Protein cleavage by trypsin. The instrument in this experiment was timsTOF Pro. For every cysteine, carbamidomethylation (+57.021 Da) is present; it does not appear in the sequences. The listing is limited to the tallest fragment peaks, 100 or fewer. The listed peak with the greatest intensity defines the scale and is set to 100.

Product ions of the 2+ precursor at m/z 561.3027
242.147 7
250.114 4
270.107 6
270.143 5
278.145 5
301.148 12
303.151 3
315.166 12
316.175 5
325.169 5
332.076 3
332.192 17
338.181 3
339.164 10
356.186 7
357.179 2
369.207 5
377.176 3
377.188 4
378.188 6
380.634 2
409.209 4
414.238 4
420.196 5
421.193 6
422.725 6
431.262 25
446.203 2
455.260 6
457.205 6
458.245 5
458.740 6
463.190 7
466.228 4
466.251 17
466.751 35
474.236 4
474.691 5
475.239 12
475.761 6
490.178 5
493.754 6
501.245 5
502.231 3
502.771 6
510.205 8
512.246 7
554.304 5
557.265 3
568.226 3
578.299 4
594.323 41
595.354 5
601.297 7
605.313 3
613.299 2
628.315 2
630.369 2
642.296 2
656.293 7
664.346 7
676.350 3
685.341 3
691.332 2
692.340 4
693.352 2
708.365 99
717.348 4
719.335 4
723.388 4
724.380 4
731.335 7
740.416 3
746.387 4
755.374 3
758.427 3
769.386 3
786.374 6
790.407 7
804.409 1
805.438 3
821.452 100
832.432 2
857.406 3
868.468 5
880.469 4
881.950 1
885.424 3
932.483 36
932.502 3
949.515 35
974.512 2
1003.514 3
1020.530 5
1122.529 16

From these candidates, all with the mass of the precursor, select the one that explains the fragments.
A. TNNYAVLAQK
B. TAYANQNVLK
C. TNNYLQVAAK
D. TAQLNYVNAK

It's D: TAQLNYVNAK. For the b and y ions, the match counts are 1 for A, 2 for B, 1 for C and 11 for D.

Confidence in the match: 99%
Assigned peaks: 242.147 -> int(QL), 301.148 -> b3, 315.166 -> y3-NH3, 332.192 -> y3, 414.238 -> b4, 431.262 -> y4, 466.751 -> y8-NH3++, 594.323 -> y5, 691.332 -> b6, 708.365 -> y6, 790.407 -> b7, 804.409 -> y7-NH3, 821.452 -> y7, 932.483 -> y8-NH3, 949.515 -> y8, 1003.514 -> y9-NH3, 1020.530 -> y9